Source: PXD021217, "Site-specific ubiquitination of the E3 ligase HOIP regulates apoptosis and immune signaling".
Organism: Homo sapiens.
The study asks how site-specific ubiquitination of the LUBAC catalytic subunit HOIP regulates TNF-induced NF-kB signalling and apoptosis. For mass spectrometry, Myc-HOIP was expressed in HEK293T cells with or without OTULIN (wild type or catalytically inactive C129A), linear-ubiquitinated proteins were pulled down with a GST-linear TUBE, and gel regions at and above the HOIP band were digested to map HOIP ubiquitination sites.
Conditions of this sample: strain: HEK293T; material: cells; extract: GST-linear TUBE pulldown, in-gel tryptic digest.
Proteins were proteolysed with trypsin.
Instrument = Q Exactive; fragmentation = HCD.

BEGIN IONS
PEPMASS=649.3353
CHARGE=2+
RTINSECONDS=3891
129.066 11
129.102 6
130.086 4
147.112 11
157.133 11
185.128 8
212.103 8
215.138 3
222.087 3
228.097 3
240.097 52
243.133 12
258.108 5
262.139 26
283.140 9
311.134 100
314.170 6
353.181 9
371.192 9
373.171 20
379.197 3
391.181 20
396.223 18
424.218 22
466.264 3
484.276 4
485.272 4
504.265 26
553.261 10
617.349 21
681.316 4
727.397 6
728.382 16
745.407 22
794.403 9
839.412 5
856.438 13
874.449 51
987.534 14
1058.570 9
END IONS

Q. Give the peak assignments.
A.
- y1-H2O, 129.102
- y1-NH3, 130.086
- y1, 147.112
- internal AL-CO, 157.133
- internal AL, 185.128
- a2, 212.103
- internal LE-CO, 215.138
- b2-H2O, 222.087
- b2, 240.097
- internal LE, 243.133
- internal EQ, 258.108
- y2, 262.139
- a3, 283.140
- b3, 311.134
- internal ALE, 314.170
- internal LEQ-H2O, 353.181
- internal LEQ, 371.192
- y3-H2O, 373.171
- y3, 391.181
- a4, 396.223
- b4, 424.218
- internal LEQL, 484.276
- y4, 504.265
- b5, 553.261
- y5, 617.349
- b6, 681.316
- y6-H2O, 727.397
- y6-NH3, 728.382
- y6, 745.407
- b7, 794.403
- y7-H2O, 856.438
- y7, 874.449
- y8, 987.534
- y9, 1058.570

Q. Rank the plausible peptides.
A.
1) (pyro)-QQALEQLLEDK (confidence 0.99)

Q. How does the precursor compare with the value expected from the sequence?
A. The theoretical m/z is 649.3353, which gives an error of -0.1 ppm.

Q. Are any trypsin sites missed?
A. None were missed.

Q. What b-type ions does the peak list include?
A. b2, b3, b4, b5, b6 and b7.

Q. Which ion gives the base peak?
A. The signal at m/z 311.134 is annotated b3: the first 3 residues (QQA), charge 1+.